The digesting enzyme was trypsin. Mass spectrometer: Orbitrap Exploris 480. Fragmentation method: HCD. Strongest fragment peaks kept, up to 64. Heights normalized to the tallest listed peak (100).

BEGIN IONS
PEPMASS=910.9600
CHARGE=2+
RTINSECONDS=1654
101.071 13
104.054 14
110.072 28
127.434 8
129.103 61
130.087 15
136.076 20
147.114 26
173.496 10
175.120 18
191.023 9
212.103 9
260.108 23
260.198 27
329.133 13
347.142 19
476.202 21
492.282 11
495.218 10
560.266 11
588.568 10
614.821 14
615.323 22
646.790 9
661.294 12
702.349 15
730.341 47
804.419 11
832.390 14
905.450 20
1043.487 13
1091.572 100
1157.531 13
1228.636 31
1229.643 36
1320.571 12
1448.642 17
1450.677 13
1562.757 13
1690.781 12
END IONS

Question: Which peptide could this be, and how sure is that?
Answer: MQSFVHPSENYQILK (confidence 99%)

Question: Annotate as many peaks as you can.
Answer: [(1091.572, "y9"), (129.103, "y1-H2O"), (730.341, "b6"), (1229.643, "y10 M+1"), (1228.636, "y10"), (110.072, "immonium H"), (260.198, "y2"), (147.114, "y1"), (260.108, "b2"), (476.202, "b4-H2O"), (136.076, "immonium Y"), (347.142, "b3"), (1448.642, "b12"), (702.349, "a6"), (130.087, "y1-NH3"), (614.821, "y10 2+"), (104.054, "immonium M"), (329.133, "b3-H2O"), (101.071, "immonium Q"), (1157.531, "b10"), (1043.487, "b9"), (1320.571, "b11")]

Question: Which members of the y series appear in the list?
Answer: y1, y2, y9 and y10.

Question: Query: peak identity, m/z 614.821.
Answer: m/z 614.821 is y10 2+: the last 10 residues (HPSENYQILK), charge 2+.

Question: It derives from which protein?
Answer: Diguanylate cyclase (GGDEF) domain-containing protein (SAMN02745219_01212, A0A1M6EIT5, Desulfofundulus thermosubterraneus), residues 1 to 15.

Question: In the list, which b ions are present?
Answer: b2, b3, b6, b9, b10, b11 and b12.